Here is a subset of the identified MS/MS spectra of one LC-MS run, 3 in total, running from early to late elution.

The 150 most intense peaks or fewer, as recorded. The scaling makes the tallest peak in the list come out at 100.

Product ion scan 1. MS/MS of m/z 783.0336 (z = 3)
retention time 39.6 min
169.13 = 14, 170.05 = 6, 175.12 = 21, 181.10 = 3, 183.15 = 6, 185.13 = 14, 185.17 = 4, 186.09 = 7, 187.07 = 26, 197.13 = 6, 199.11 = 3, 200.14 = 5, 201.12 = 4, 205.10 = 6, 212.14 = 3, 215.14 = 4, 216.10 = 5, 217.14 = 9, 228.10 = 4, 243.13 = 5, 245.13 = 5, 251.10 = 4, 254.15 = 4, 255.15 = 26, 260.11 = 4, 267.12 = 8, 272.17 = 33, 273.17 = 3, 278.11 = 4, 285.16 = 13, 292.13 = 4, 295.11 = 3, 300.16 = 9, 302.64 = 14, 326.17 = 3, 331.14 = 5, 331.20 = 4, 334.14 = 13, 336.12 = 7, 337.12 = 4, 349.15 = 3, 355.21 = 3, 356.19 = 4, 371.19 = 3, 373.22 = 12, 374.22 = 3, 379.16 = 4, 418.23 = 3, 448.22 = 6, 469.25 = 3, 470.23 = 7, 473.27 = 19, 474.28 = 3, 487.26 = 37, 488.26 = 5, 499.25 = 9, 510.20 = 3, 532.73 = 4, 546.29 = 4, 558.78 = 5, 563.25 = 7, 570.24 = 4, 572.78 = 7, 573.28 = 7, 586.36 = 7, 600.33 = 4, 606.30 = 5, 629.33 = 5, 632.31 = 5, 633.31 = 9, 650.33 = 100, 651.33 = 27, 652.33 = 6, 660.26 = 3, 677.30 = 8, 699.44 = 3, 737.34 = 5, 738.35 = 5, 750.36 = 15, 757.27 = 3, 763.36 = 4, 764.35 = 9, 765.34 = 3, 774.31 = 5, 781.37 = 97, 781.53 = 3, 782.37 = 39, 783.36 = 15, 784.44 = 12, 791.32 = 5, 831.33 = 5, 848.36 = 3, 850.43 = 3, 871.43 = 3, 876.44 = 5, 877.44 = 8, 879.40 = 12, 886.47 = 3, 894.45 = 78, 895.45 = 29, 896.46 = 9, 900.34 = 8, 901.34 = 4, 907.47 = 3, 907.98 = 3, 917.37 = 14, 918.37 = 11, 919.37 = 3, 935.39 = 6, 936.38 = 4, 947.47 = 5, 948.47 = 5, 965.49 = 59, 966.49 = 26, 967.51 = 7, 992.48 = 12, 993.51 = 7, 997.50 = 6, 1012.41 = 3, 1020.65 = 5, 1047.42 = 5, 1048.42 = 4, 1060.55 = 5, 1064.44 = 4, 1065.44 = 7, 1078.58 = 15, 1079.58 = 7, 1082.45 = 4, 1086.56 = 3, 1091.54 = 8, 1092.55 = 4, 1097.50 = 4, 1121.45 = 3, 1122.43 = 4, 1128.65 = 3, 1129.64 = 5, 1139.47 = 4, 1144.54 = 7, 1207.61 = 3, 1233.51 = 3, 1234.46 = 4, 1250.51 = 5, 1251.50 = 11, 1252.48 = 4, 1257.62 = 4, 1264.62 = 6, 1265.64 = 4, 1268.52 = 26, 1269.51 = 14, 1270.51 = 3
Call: VGQYDNNGSFGELALMYNTPR as its M+1 isotope
Assignment confidence: confident
Modified residues: none; Share of listed intensity explained: 69%; Backbone bonds with an ion: 17 of 20; Protein's organism: Echinococcus multilocularis
Fragment matches:
175.12,y1
272.17,y2
373.22,y3
487.26,y4
650.33,y5
781.37,y6
894.45,y7
965.49,y8
1078.58,y9
1207.61,y10
285.16,b3
448.22,b4
563.25,b5
791.32,b7
848.36,b8
935.39,b9
1082.45,b10
1139.47,b11
1268.52,b12
255.15,y2-NH3
355.21,y3-H2O
356.19,y3-NH3
469.25,y4-H2O
470.23,y4-NH3
632.31,y5-H2O
633.31,y5-NH3
763.36,y6-H2O
876.44,y7-H2O
947.47,y8-H2O
948.47,y8-NH3
660.26,b6-NH3
774.31,b7-NH3
831.33,b8-NH3
917.37,b9-H2O
1064.44,b10-H2O
1065.44,b10-NH3
1250.51,b12-H2O
1251.50,b12-NH3
181.10,internal TP-H2O
185.13,internal LA
186.09,internal GQ
187.07,internal GE
199.11,internal TP
205.10,internal FG
215.14,internal EL-CO
216.10,internal NT
217.14,internal LM-CO
243.13,internal EL
245.13,internal LM
267.12,internal MY-CO
278.11,internal YN
292.13,internal QY
295.11,internal MY
300.16,internal GEL
334.14,internal FGE
349.15,internal GQY
371.19,internal GELA
379.16,internal YNT
510.20,internal MYNT
273.17,y2 isotope
374.22,y3 isotope
488.26,y4 isotope
651.33,y5 isotope
652.33,y5 2nd isotope
782.37,y6 isotope
877.44,y7-H2O isotope
895.45,y7 isotope
896.46,y7 2nd isotope
936.38,b9 isotope
966.49,y8 isotope
1079.58,y9 isotope
1269.51,b12 isotope
1270.51,b12 2nd isotope

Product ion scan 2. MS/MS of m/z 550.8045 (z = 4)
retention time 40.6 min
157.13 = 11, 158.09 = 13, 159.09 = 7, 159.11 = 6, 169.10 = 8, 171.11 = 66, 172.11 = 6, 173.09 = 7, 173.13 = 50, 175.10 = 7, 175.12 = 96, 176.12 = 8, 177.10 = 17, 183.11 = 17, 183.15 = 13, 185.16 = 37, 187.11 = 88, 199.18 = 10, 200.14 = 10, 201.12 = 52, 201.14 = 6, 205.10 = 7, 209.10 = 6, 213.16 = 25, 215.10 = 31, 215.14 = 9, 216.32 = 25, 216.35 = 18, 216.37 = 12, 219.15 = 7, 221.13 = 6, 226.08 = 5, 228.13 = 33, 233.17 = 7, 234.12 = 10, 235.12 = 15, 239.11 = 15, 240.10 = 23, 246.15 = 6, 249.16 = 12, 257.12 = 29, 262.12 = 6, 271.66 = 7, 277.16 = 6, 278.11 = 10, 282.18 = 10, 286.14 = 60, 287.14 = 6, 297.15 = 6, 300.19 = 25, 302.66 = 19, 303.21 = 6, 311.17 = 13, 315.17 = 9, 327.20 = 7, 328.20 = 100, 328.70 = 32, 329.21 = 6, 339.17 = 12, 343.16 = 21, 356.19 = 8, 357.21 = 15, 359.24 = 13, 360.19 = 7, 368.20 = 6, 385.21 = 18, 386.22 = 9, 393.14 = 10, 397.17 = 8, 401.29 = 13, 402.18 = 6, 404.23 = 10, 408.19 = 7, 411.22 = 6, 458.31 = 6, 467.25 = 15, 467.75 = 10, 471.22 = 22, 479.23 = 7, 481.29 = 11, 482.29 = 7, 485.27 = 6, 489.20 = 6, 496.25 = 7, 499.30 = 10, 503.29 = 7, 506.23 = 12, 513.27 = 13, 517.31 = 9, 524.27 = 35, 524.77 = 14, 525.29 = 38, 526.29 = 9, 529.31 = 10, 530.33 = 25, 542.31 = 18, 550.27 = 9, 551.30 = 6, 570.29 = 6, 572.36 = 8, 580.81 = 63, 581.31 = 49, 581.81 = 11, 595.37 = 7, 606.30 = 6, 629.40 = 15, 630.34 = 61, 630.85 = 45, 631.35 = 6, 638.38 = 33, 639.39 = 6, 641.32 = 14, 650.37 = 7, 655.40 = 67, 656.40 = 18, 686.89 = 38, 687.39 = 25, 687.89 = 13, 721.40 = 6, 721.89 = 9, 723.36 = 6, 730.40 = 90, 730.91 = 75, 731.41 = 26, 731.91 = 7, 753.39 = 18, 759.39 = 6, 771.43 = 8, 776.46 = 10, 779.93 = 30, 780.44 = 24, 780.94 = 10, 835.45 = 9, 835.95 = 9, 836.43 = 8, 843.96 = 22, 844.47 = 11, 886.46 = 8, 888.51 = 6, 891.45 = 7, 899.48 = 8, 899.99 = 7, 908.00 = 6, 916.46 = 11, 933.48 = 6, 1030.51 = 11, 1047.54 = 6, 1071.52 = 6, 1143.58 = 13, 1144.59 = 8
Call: GIDVQQVSLVLNYDLPNRR as its M+1 isotope
Assignment confidence: confident
Modified residues: none; Share of listed intensity explained: 76%; Backbone bonds with an ion: 14 of 18; Protein's organism: Echinococcus multilocularis
Fragment matches:
175.12,y1
542.31,y4
271.66,y4 2+
655.40,y5
328.20,y5 2+
933.48,y7
467.25,y7 2+
1047.54,y8
524.27,y8 2+
580.81,y9 2+
630.34,y10 2+
686.89,y11 2+
730.40,y12 2+
779.93,y13 2+
843.96,y14 2+
908.00,y15 2+
171.11,b2
286.14,b3
385.21,b4
513.27,b5
641.32,b6
158.09,y1-NH3
525.29,y4-NH3
638.38,y5-NH3
753.39,y6-NH3
916.46,y7-NH3
1030.51,y8-NH3
1143.58,y9-NH3
721.40,y12-H2O 2+
721.89,y12-NH3 2+
771.43,y13-NH3 2+
835.45,y14-NH3 2+
899.48,y15-NH3 2+
496.25,b5-NH3
723.36,b7-NH3
357.21,a4
485.27,a5
159.11,internal VS-CO
169.10,internal VS-H2O
173.13,internal SL-CO
183.11,internal SL-H2O
185.16,internal LV-CO
187.11,internal VS
200.14,internal VQ-CO
201.12,internal SL
213.16,internal LV
215.10,internal DV
228.13,internal VQ
257.12,internal QQ
278.11,internal NY
282.18,internal VSL-H2O
297.15,internal QVS-H2O
300.19,internal VSL
315.17,internal QVS
327.20,internal VLN
343.16,internal DVQ
356.19,internal VQQ
368.20,internal PNR
393.14,internal NYD
471.22,internal DVQQ
481.29,internal LPNR
506.23,internal LNYD
172.11,b2 isotope
176.12,y1 isotope
287.14,b3 isotope
328.70,y5 2+ isotope
329.21,y5 2+ 2nd isotope
467.75,y7 2+ isotope
482.29,internal LPNR isotope
524.77,y8 2+ isotope
581.31,y9 2+ isotope
581.81,y9 2+ 2nd isotope
630.85,y10 2+ isotope
631.35,y10 2+ 2nd isotope
656.40,y5 isotope
687.39,y11 2+ isotope
687.89,y11 2+ 2nd isotope
730.91,y12 2+ isotope
731.41,y12 2+ 2nd isotope
780.44,y13 2+ isotope
780.94,y13 2+ 2nd isotope
835.95,y14-NH3 2+ isotope
844.47,y14 2+ isotope
899.99,y15-NH3 2+ isotope

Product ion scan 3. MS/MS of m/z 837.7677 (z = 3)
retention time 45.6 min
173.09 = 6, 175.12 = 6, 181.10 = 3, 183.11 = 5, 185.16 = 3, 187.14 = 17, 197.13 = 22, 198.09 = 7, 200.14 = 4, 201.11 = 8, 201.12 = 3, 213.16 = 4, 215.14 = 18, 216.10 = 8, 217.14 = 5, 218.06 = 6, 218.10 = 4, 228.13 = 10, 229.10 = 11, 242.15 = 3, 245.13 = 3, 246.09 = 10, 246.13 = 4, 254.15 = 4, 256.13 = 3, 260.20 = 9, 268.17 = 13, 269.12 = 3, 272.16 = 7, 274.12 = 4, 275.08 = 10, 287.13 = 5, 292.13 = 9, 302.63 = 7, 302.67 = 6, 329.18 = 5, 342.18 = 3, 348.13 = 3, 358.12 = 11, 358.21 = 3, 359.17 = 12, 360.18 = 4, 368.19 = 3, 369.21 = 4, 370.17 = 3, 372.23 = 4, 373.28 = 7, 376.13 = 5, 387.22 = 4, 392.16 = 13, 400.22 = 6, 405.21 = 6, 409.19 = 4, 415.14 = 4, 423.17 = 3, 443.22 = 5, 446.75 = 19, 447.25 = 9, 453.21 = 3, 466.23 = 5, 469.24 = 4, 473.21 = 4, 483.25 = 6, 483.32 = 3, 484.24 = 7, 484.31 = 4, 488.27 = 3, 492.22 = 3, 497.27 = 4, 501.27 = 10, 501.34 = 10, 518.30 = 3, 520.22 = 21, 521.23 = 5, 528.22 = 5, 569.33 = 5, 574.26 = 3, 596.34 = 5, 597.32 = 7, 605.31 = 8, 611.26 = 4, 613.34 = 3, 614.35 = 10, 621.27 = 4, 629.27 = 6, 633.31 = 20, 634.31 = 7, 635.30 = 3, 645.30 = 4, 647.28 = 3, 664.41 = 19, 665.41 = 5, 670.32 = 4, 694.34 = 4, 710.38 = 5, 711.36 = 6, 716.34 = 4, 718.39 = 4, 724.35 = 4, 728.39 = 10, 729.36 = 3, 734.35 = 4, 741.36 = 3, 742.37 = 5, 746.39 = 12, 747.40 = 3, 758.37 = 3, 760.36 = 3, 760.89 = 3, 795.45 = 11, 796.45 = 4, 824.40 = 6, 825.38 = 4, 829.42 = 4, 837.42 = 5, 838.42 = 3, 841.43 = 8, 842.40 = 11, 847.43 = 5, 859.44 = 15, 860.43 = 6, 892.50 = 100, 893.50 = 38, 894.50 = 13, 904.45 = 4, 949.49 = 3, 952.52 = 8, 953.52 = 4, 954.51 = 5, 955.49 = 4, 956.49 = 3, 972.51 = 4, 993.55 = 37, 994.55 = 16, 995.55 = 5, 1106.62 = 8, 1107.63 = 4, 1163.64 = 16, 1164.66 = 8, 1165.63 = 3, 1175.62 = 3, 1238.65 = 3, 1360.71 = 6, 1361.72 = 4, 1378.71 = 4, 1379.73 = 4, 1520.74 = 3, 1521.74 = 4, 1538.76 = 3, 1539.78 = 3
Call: LTATNINMIC(cam)GGTGLTPMYQLLK as its M+1 isotope
Assignment confidence: confident
Modified residues: carbamidomethylation on C10; Share of listed intensity explained: 74%; Backbone bonds with an ion: 17 of 22; Protein's organism: Echinococcus multilocularis
Fragment matches:
260.20,y2
373.28,y3
187.14,y3 2+
501.34,y4
664.41,y5
795.45,y6
892.50,y7
446.75,y7 2+
993.55,y8
497.27,y8 2+
1106.62,y9
1163.64,y10
1538.76,y14
742.37,y20 3+
215.14,b2
387.22,b4
501.27,b5
614.35,b6
728.39,b7
859.44,b8
972.51,b9
484.31,y4-NH3
488.27,y8-H2O 2+
1360.71,y13-H2O
1520.74,y14-H2O
1521.74,y14-NH3
760.89,y14-H2O 2+
197.13,b2-H2O
268.17,b3-H2O
369.21,b4-H2O
483.25,b5-H2O
484.24,b5-NH3
596.34,b6-H2O
597.32,b6-NH3
710.38,b7-H2O
711.36,b7-NH3
841.43,b8-H2O
842.40,b8-NH3
954.51,b9-H2O
955.49,b9-NH3
173.09,internal TA
198.09,internal TN-H2O
200.14,internal NI-CO
216.10,internal TN
217.14,internal MI-CO
218.06,internal C(cam)G
218.10,internal NM-CO
228.13,internal NI
242.15,internal QL
245.13,internal MI
246.09,internal NM
246.13,internal IC(cam)-CO
254.15,internal TGL-H2O
269.12,internal ATN-H2O
272.16,internal TGL
274.12,internal IC(cam)
275.08,internal C(cam)GG
287.13,internal ATN
292.13,internal YQ
329.18,internal TNI
342.18,internal NIN
359.17,internal INM
376.13,internal C(cam)GGT
392.16,internal PMY
400.22,internal ATNI
405.21,internal YQL
423.17,internal MYQ
443.22,internal TNIN
520.22,internal PMYQ
633.31,internal PMYQL
746.39,internal PMYQLL
447.25,y7 2+ isotope
521.23,internal PMYQ isotope
634.31,internal PMYQL isotope
635.30,internal PMYQL 2nd isotope
665.41,y5 isotope
747.40,internal PMYQLL isotope
796.45,y6 isotope
893.50,y7 isotope
894.50,y7 2nd isotope
956.49,b9-NH3 isotope
994.55,y8 isotope
995.55,y8 2nd isotope
1164.66,y10 isotope
1361.72,y13-H2O isotope

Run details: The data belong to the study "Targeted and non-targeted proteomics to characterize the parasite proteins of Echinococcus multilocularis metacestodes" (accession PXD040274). In terms of species, the sample is from Echinococcus multilocularis. The proteins had been digested by trypsin. Fragmentation | HCD.